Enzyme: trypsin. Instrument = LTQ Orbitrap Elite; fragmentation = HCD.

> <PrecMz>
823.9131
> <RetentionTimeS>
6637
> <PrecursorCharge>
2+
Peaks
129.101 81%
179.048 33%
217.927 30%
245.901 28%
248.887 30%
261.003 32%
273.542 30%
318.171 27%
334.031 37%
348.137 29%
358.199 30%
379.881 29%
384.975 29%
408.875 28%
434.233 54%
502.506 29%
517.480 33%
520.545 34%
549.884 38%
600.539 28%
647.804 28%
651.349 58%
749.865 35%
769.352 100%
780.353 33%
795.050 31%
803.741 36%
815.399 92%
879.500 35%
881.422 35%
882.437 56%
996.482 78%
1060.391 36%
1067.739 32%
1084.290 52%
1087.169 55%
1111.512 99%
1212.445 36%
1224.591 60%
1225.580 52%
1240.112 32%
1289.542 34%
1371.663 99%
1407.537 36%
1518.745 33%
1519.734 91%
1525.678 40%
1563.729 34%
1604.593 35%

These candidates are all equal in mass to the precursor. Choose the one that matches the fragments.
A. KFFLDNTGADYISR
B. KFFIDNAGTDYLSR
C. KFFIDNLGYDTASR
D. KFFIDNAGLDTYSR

Selected: C, KFFIDNLGYDTASR.

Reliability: 99%
Ions assigned:
ion	m/z
y4	434.23
y7	769.35
y8	882.44
y9	996.48
y10	1111.51
y11	1224.59
y12	1371.66
y13	1518.75
b5	651.35
parent-17^2	815.40